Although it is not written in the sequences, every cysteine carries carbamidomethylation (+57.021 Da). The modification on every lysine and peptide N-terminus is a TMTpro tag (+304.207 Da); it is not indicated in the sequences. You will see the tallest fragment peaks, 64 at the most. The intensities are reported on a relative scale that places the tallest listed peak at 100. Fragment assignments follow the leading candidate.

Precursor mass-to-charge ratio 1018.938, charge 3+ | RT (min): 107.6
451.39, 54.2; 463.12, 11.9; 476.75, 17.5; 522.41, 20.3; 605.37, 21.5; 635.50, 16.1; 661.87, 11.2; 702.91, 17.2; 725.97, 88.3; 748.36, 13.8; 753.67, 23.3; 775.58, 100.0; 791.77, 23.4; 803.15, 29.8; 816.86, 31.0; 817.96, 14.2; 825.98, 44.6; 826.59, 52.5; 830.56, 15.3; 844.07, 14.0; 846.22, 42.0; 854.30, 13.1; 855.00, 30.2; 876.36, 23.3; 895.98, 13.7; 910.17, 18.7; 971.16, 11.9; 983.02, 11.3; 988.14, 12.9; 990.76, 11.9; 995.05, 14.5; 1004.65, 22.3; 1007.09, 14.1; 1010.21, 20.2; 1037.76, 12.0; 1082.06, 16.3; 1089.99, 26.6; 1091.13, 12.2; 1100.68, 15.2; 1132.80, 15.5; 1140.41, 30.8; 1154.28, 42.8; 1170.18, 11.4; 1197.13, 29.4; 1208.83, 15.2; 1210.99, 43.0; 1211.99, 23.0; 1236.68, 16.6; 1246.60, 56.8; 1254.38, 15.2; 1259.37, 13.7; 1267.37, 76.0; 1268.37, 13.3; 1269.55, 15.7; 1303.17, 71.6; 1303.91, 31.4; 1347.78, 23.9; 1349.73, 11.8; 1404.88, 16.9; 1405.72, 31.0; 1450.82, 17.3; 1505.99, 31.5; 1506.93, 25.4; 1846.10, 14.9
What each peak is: 451.39 -> y(1)+, 522.41 -> y(2)+, 635.50 -> y(3)+, 748.36 -> y(4)+, 876.36 -> y(5)+, 1347.78 -> y(9)+, 1404.88 -> y(10)+, 702.91 -> y(10)++, 1505.99 -> y(11)+, 753.67 -> y(11)++, 803.15 -> y(12)++, 1846.10 -> y(14)+, 988.14 -> y(15)++, 476.75 -> b(7)++, 605.37 -> b(9)++, 661.87 -> b(10)++, 1450.82 -> b(11)+, 725.97 -> b(11)++, 775.58 -> b(12)++, 825.98 -> b(13)++, 1089.99 -> b(18)++, 1154.28 -> b(19)++, 1210.99 -> b(20)++, 1267.37 -> b(21)++, 1303.17 -> b(22)++, 1506.93 -> y(11)+ 13C
Putative peptide: AIVHAVGQELQVTGPFNLQLIAK (very high, 99%)
Modified residues: only the fixed ones; Elemental formula: C128[13C]14H234N32[15N]4O37; Calculated monoisotopic mass: 3053.7887 Da; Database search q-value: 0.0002; Protein: Multifunctional protein CAD (CAD, P27708); Measured neutral mass: 3053.792 Da

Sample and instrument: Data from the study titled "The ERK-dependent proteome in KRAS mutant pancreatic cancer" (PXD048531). Organism of origin: Homo sapiens. Sample conditions: material: cultured cells; health: pancreatic ductal adenocarcinoma (KRAS mutant); extract: total peptides (global proteome); multiplexed conditions: SCH772984 1 uM vs vehicle (DMSO), 1 h and 24 h; fraction: 8. The digest was prepared with trypsin. The instrument in this experiment was Orbitrap Fusion Lumos; ions were fragmented by CID. Fragments were measured at unit resolution, so match them within 0.5 m/z.